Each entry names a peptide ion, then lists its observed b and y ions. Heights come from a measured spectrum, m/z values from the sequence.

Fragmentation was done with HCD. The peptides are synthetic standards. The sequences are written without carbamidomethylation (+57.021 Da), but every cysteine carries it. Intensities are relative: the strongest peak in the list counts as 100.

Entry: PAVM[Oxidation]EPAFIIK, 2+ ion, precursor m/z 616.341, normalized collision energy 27
m=147.113 i=63.6 "y1"
m=169.097 i=100.0 "b2"
m=260.197 i=66.6 "y2"
m=268.166 i=57.6 "b3"
m=373.281 i=13.1 "y3"
m=415.201 i=30.2 "b4"
m=482.762 i=19.5 "y8 2+"
m=520.349 i=6.5 "y4"
m=532.296 i=58.8 "y9 2+"
m=544.244 i=47.0 "b5"
m=567.815 i=16.9 "y10 2+"
m=688.439 i=59.7 "y6"
m=712.333 i=18.1 "b7"
m=817.482 i=45.9 "y7"
m=859.402 i=58.7 "b8"
m=964.517 i=76.5 "y8"
m=972.486 i=53.4 "b9"
m=1063.586 i=50.9 "y9"
m=1085.570 i=19.0 "b10"
m=1134.623 i=20.8 "y10"

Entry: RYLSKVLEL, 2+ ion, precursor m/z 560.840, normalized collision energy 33
m=132.102 i=15.2 "y1"
m=261.145 i=19.7 "y2"
m=320.172 i=3.0 "b2"
m=324.695 i=5.9 "b5 2+"
m=374.229 i=38.6 "y3"
m=374.229 i=38.6 "b6 2+"
m=430.771 i=39.5 "b7 2+"
m=433.256 i=29.5 "b3"
m=495.293 i=35.5 "b8 2+"
m=520.288 i=33.2 "b4"
m=601.392 i=2.2 "y5"
m=648.383 i=92.3 "b5"
m=688.424 i=2.0 "y6"
m=747.451 i=100.0 "b6"
m=860.535 i=57.8 "b7"
m=989.578 i=9.1 "b8"

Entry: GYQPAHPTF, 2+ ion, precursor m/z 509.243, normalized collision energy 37
m=166.086 i=41.2 "y1"
m=221.092 i=53.9 "b2"
m=267.134 i=29.3 "y2"
m=335.171 i=1.9 "y6 2+"
m=349.151 i=9.0 "b3"
m=364.187 i=100.0 "y3"
m=501.246 i=26.5 "y4"
m=572.283 i=10.7 "y5"
m=669.336 i=75.8 "y6"

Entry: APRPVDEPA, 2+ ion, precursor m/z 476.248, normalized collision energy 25
m=169.097 i=0.8 "b2"
m=187.108 i=99.6 "y2"
m=261.163 i=0.1 "b5 2+"
m=316.150 i=1.3 "y3"
m=318.677 i=1.9 "b6 2+"
m=325.198 i=3.8 "b3"
m=383.198 i=8.9 "b7 2+"
m=422.251 i=0.1 "b4"
m=431.177 i=0.3 "y4"
m=431.725 i=11.8 "b8 2+"
m=440.730 i=1.4 "y8 2+"
m=521.319 i=5.2 "b5"
m=627.298 i=1.4 "y6"
m=636.346 i=15.8 "b6"
m=765.389 i=100.0 "b7"
m=783.400 i=0.7 "y7"
m=862.442 i=0.2 "b8"
m=880.452 i=0.4 "y8"

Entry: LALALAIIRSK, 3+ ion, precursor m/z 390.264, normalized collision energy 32
m=147.113 i=3.5 "y1"
m=185.128 i=100.0 "b2"
m=234.145 i=2.4 "y2"
m=298.213 i=16.8 "b3"
m=308.711 i=6.3 "y5 2+"
m=344.229 i=8.4 "y6 2+"
m=369.250 i=13.6 "b4"
m=390.246 i=12.9 "y3"
m=400.771 i=13.1 "y7 2+"
m=436.290 i=9.4 "y8 2+"
m=482.334 i=1.8 "b5"
m=492.832 i=4.1 "y9 2+"
m=503.330 i=40.6 "y4"
m=528.350 i=1.7 "y10 2+"
m=553.371 i=1.2 "b6"
m=616.414 i=55.5 "y5"
m=687.451 i=93.6 "y6"
m=800.535 i=40.7 "y7"
m=871.572 i=32.4 "y8"

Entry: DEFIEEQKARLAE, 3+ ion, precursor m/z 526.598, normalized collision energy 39
m=148.060 i=48.8 "y1"
m=219.098 i=12.5 "y2"
m=245.077 i=100.0 "b2"
m=344.211 i=6.5 "y6 2+"
m=392.145 i=7.4 "b3"
m=408.240 i=9.3 "y7 2+"
m=472.762 i=11.3 "y8 2+"
m=488.283 i=30.2 "y4"
m=537.283 i=58.8 "y9 2+"
m=559.320 i=86.7 "y5"
m=593.825 i=53.3 "y10 2+"
m=667.359 i=21.6 "y11 2+"
m=687.415 i=70.5 "y6"
m=815.473 i=57.0 "y7"
m=944.516 i=61.4 "y8"
m=1073.559 i=80.3 "y9"
m=1186.643 i=4.4 "y10"

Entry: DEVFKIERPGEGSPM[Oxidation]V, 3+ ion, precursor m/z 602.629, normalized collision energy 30
m=118.086 i=12.6 "y1"
m=245.077 i=24.8 "b2"
m=265.122 i=3.9 "y2"
m=344.145 i=17.5 "b3"
m=362.174 i=8.1 "y3"
m=491.214 i=3.4 "b4"
m=509.272 i=3.8 "b8 2+"
m=650.830 i=3.9 "b11 2+"
m=658.337 i=1.5 "y12 2+"
m=679.341 i=10.5 "b12 2+"
m=722.857 i=100.0 "b13 2+"
m=731.872 i=1.3 "y13 2+"
m=732.393 i=2.6 "b6"
m=771.383 i=5.5 "b14 2+"
m=781.406 i=0.8 "y14 2+"
m=844.901 i=15.3 "b15 2+"
m=861.435 i=1.2 "b7"
m=1017.536 i=1.4 "b8"

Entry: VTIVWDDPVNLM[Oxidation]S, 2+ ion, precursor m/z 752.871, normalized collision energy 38
m=106.050 i=8.4 "y1"
m=201.123 i=69.6 "b2"
m=253.085 i=100.0 "y2"
m=314.207 i=59.2 "b3"
m=366.169 i=18.1 "y3"
m=413.276 i=25.9 "b4"
m=480.212 i=7.4 "y4"
m=599.355 i=9.9 "b5"
m=676.333 i=19.8 "y6"
m=714.382 i=6.7 "b6"
m=926.462 i=9.5 "b8"

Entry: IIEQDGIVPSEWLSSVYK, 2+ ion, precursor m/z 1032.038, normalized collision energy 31
m=147.113 i=3.5 "y1"
m=227.175 i=27.7 "b2"
m=310.176 i=11.4 "y2"
m=356.218 i=11.3 "b3"
m=409.245 i=3.3 "y3"
m=484.277 i=4.2 "b4"
m=496.277 i=8.5 "y4"
m=583.309 i=22.5 "y5"
m=598.303 i=2.6 "y10 2+"
m=599.304 i=7.4 "b5"
m=647.838 i=0.6 "y11 2+"
m=656.325 i=18.1 "b6"
m=696.393 i=11.7 "y6"
m=769.409 i=9.6 "b7"
m=882.472 i=10.8 "y7"
m=1011.515 i=3.3 "y8"
m=1098.547 i=3.8 "y9"
m=1195.599 i=100.0 "y10"
m=1294.668 i=35.1 "y11"
m=1407.752 i=2.3 "y12"
m=1464.773 i=8.3 "y13"
m=1579.800 i=5.6 "y14"
m=1707.859 i=0.6 "y15"
m=1836.901 i=1.2 "y16"

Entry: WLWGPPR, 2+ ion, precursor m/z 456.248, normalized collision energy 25
m=175.119 i=1.1 "y1"
m=272.172 i=53.5 "y2"
m=300.171 i=24.5 "b2"
m=306.666 i=4.2 "y5 2+"
m=363.208 i=0.9 "y6 2+"
m=369.224 i=8.8 "y3"
m=426.246 i=34.5 "y4"
m=486.250 i=2.5 "b3"
m=543.271 i=2.7 "b4"
m=612.325 i=100.0 "y5"
m=725.409 i=11.9 "y6"

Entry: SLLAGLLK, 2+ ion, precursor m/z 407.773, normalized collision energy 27
m=147.113 i=4.4 "y1"
m=201.123 i=35.4 "b2"
m=260.197 i=10.6 "y2"
m=307.715 i=3.0 "y6 2+"
m=314.207 i=4.5 "b3"
m=364.257 i=1.0 "y7 2+"
m=373.281 i=1.6 "y3"
m=385.245 i=0.4 "b4"
m=430.302 i=13.7 "y4"
m=442.266 i=0.4 "b5"
m=501.340 i=37.4 "y5"
m=555.350 i=0.2 "b6"
m=614.424 i=100.0 "y6"
m=727.508 i=1.9 "y7"

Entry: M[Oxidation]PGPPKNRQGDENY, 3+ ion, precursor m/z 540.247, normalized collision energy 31
m=182.081 i=79.7 "y1"
m=245.095 i=36.1 "b2"
m=296.124 i=9.6 "y2"
m=302.117 i=12.6 "b3"
m=312.662 i=0.6 "b6 2+"
m=399.170 i=4.2 "b4"
m=425.167 i=0.6 "y3"
m=447.734 i=3.6 "b8 2+"
m=496.222 i=1.0 "b5"
m=511.764 i=6.2 "b9 2+"
m=597.788 i=62.2 "b11 2+"
m=610.786 i=2.3 "y10 2+"
m=624.317 i=1.1 "b6"
m=659.313 i=26.5 "y11 2+"
m=662.309 i=33.2 "b12 2+"
m=687.823 i=100.0 "y12 2+"
m=719.331 i=83.8 "b13 2+"
m=736.350 i=28.1 "y13 2+"
m=881.375 i=1.8 "y7"
m=894.461 i=1.0 "b8"
m=995.418 i=1.8 "y8"
m=1079.542 i=1.1 "b10"
m=1194.568 i=3.8 "b11"
m=1220.565 i=1.9 "y10"